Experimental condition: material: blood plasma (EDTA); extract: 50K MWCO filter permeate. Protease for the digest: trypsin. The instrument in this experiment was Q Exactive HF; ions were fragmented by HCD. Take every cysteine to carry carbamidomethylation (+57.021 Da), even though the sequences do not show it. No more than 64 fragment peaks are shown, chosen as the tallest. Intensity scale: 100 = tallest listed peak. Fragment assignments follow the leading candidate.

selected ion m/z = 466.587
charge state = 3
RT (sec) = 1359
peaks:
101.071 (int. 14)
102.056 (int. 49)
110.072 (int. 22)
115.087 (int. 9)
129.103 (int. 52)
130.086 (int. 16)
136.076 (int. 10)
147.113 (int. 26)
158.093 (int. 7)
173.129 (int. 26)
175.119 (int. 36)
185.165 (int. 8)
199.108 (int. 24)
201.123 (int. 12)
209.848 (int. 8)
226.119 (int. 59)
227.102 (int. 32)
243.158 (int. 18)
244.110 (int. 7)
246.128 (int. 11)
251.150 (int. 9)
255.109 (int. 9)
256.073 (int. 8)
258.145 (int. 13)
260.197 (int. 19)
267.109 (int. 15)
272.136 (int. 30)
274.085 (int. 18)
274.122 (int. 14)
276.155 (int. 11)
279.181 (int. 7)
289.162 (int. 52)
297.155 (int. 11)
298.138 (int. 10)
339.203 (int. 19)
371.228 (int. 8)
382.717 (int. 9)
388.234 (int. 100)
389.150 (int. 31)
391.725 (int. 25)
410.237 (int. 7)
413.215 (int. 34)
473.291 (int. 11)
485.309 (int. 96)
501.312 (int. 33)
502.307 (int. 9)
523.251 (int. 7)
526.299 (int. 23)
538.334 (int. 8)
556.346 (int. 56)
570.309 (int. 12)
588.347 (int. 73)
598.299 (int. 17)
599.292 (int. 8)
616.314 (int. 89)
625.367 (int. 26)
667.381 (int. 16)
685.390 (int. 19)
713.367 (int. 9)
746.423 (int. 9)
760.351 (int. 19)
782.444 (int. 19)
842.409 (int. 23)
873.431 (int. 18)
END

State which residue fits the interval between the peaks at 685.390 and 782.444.
Spacing 97.054 -> proline (P), residue mass 97.053.

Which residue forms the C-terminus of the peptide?
Lysine, written K.

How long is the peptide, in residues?
12 residues in total.

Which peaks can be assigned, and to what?
m/z 147.11: y1 +K
m/z 260.20: y2 +I
m/z 485.31: y4 +PQ
m/z 243.16: y4^2
m/z 556.35: y5 +A
m/z 685.39: y6 +E
m/z 782.44: y7 +P
m/z 391.73: y7^2
m/z 251.15: b4^2
m/z 616.31: b5 +D
m/z 713.37: b6 +P
m/z 842.41: b7 +E
m/z 129.10: y1-H2O
m/z 130.09: y1-NH3
m/z 371.23: y3-NH3
m/z 667.38: y6-H2O
m/z 382.72: y7-H2O^2
m/z 598.30: b5-H2O
m/z 599.29: b5-NH3
m/z 297.16: APQ internal
m/z 298.14: PEA internal
m/z 339.20: PQI internal
m/z 389.15: CLD internal
m/z 523.25: PEAPQ internal
m/z 101.07: immonium Q
m/z 102.06: immonium E

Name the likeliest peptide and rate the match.
KVCLDPEAPQIK
Certainty: 0.99

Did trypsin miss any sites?
Yes, 1; the enzyme did not cut after K1.

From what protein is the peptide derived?
C-X-C motif chemokine (PPBP, A0A452RSC7, Ursus americanus), residues 103 to 114 (other genes whose proteins hold it: 1).